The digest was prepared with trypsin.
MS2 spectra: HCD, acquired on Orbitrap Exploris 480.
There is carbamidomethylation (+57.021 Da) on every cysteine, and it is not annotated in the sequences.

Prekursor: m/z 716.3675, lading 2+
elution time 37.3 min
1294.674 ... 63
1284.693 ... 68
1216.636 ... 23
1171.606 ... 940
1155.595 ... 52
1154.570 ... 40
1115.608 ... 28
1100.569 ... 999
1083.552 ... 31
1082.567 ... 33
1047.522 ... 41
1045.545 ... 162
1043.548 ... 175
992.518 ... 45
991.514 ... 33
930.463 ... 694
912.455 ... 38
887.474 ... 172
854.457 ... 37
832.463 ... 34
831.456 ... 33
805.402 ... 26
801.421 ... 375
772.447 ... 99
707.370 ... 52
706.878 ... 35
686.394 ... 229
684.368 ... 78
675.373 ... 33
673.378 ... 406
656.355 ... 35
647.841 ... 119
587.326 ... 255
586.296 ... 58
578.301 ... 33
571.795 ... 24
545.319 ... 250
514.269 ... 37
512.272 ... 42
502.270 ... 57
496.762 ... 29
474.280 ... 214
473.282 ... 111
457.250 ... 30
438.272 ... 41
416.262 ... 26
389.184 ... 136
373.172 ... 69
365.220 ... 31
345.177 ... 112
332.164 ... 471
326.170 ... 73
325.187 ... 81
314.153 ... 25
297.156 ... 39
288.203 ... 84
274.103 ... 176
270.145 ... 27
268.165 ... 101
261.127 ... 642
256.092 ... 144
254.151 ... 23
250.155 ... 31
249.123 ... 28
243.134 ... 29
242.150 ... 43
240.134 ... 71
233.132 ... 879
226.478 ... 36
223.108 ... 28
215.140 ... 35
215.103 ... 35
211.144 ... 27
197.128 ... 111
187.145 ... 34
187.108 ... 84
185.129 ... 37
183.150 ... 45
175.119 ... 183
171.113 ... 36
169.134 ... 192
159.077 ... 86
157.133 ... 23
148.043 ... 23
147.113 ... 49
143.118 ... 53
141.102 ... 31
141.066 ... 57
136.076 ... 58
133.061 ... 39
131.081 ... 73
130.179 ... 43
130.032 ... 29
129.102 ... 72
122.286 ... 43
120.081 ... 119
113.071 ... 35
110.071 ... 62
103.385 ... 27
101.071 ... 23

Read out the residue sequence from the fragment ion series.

Precursor m/z = 716.3675, charge = 2+, neutral mass = 1430.720 Da.

The y-ion series, read from the C-terminus, with a start of 19.018 (water plus a proton):
y1 175.119: +156.101 = R
y2 288.203: +113.084 = L/I
y? 416.262: +128.059 = possibly Q, or A + G
y? 473.282: +57.020 = G
y? 587.326: +114.044 = N
y? 686.394: +99.068 = V
y? 801.421: +115.027 = D
y? 930.463: +129.042 = E
y? 1043.548: +113.085 = L/I
y? 1100.569: +57.021 = G
y? 1171.606: +71.037 = A
y? 1284.693: +113.087 = L/I
Delta (MH+ - last y): 147.03 = M(+15.99)

The b series goes from the N-terminus, and its starting value is a proton (1.007):
b2 261.127: +260.120 = possibly L/I + M(+15.99), or P + Y
b3 332.164: +71.037 = A
b4 389.184: +57.020 = G
b5 502.270: +113.086 = L/I

Putting the steps together: M[Oxidation]LAGLEDVNG[128.059]LR. This is not a full sequence. I and L are not distinguished.

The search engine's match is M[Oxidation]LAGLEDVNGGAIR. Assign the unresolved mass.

Gap 128.059 -> GA (128.059)
Peptide mass: 1430.719 Da (calculated).

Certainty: 99%
Annotated peaks: [(1100.569, "y11"), (1171.606, "y12"), (233.132, "a2"), (930.463, "y9"), (261.127, "b2"), (332.164, "b3"), (801.421, "y8"), (587.326, "y6"), (686.394, "y7"), (175.119, "y1"), (1043.548, "y10"), (389.184, "b4"), (473.282, "y5"), (197.128, "b2-CH4SO"), (268.165, "b3-CH4SO"), (288.203, "y2"), (187.108, "int. DV-CO"), (325.187, "b4-CH4SO"), (684.368, "precursor-CH4SO(2+)"), (1284.693, "y13"), (502.270, "b5"), (143.118, "int. GL-CO"), (242.150, "int. LAG"), (438.272, "b5-CH4SO"), (1154.570, "y12-NH3"), (912.455, "y9-H2O"), (185.129, "int. LA"), (171.113, "int. GL"), (215.140, "int. LE-CO"), (215.103, "int. DV"), (1082.567, "y11-H2O"), (1083.552, "y11-NH3"), (243.134, "int. LE"), (416.262, "y4"), (314.153, "b3-H2O"), (157.133, "int. LA-CO")]